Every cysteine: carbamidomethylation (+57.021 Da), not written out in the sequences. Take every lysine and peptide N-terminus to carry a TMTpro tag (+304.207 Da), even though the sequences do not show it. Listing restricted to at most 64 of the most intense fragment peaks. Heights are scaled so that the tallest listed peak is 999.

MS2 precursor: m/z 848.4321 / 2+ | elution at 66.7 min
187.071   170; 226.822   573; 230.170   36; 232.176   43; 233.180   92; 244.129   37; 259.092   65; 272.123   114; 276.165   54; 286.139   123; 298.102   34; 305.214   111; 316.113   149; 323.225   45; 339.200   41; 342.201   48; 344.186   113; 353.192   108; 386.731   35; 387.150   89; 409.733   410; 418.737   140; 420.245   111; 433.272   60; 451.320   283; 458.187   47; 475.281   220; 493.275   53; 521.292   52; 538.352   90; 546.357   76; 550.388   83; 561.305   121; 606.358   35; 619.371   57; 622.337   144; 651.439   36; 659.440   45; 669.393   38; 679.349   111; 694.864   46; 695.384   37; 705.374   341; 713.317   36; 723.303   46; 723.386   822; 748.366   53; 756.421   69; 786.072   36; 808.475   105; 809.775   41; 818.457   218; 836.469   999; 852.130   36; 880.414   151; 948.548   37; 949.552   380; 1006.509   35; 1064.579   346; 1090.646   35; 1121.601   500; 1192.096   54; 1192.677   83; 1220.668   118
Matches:
#1 DTTTIIDGVGEEAA | 99%
Modifications: only the fixed ones
Chemical formula: C65[13C]7H119N15[15N]2O29
Precursor error: -2.3 ppm
Bonds covered: 9 of 13
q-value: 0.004
Termini: one end was not made by the enzyme
Peak identities: b1 420.245, b2 521.292, b3 622.337, b4 723.386, b5 836.469, b6 949.552, b7 1064.579, b8 1121.601, b9 1220.668, y3-H2O 272.123, y5-H2O 458.187, b4-H2O 705.374, b5-H2O 818.457, a5 808.475, a9 1192.677, int(GE) 187.071, int(EE) 259.092, int(IDG) 286.139, int(GEE-H2O) 298.102, int(GEE) 316.113, int(IID) 342.201, int(GEEA) 387.150, whole tag 305.214

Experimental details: Protease used: trypsin. Instrument | Orbitrap Fusion Lumos.